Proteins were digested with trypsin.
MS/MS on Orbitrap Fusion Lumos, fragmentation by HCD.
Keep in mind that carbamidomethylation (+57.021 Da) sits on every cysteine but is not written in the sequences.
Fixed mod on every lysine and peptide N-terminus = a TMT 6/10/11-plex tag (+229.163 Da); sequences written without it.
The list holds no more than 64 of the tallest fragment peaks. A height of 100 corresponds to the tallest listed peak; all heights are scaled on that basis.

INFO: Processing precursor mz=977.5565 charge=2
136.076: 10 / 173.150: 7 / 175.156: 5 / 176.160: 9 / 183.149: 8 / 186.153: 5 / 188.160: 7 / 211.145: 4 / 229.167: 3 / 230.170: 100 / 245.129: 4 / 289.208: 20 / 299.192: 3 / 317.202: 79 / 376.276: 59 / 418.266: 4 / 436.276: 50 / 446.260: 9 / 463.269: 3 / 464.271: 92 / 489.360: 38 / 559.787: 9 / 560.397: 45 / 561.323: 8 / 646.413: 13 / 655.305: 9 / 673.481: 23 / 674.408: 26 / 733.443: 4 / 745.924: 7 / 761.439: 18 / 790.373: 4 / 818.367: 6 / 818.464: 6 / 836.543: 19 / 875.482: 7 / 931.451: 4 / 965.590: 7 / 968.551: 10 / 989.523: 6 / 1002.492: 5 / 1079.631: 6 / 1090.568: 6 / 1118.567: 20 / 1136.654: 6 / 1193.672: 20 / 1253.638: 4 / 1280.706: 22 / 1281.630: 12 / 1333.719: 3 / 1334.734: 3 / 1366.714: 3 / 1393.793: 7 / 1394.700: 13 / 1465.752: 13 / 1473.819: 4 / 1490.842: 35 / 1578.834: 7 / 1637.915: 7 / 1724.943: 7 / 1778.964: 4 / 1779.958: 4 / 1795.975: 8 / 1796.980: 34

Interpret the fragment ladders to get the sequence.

The precursor ion (m/z 977.5565, charge 2+) has a neutral mass of 1953.098 Da.

We read the y series from the C-terminus, starting from water plus a proton (19.018):
y1 376.276: +357.258 = K(+229.16)
y2 489.360: +113.084 = L/I
y3 560.397: +71.037 = A
y4 673.481: +113.084 = L/I
y5 836.543: +163.062 = Y
y6 965.590: +129.047 = E
y7 1079.631: +114.041 = N
y8 1136.654: +57.023 = G
y9 1193.672: +57.018 = G
y10 1280.706: +87.034 = S
y11 1393.793: +113.087 = L/I
y12 1490.842: +97.049 = P
y13 1637.915: +147.073 = F
Mass difference, last y ion to MH+: 316.19 = S with the terminal +229.16

b ladder from the N-terminus, baseline proton = 1.007:
b1 317.202: +316.195 = S with the terminal +229.16
b2 464.271: +147.069 = F
b3 561.323: +97.052 = P
b4 674.408: +113.085 = L/I
b5 761.439: +87.031 = S
b6 818.464: +57.025 = G
b7 875.482: +57.018 = G
b8 989.523: +114.041 = N
b9 1118.567: +129.044 = E
b10 1281.630: +163.063 = Y
b12 1465.752: +184.122 = a mass that would fit A + L/I
b13 1578.834: +113.082 = L/I
Difference between MH+ less water and the last b ion: 357.26 = K(+229.16)

The match is the peptide SFPLSGGNEYLALK. Its calculated mass is 1953.098 Da. Note that the steps do not separate L from I.

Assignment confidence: 99%
Labelled peaks: 230.170 -> intact tag, 464.271 -> b2+, 317.202 -> b1+, 376.276 -> y1+, 436.276 -> a2+, 560.397 -> y3+, 489.360 -> y2+, 1490.842 -> y12+, 674.408 -> b4+, 673.481 -> y4+, 1280.706 -> y10+, 289.208 -> a1+, 1118.567 -> b9+, 1193.672 -> y9+, 836.543 -> y5+, 761.439 -> b5+, 646.413 -> a4+, 1465.752 -> b12+, 1281.630 -> b10+, 968.551 -> prec-H2O++, 136.076 -> immonium Y, 446.260 -> b2-H2O+, 183.149 -> PL-CO internal, 561.323 -> b3+, 965.590 -> y6+, 875.482 -> b7+, 1578.834 -> b13+, 745.924 -> y12++, 1637.915 -> y13+, 1393.793 -> y11+, 989.523 -> b8+, 1136.654 -> y8+, 1079.631 -> y7+, 1090.568 -> a9+, 818.464 -> b6+, 245.129 -> FP internal, 1253.638 -> a10+, 733.443 -> a5+, 211.145 -> PL internal, 1473.819 -> y12-NH3+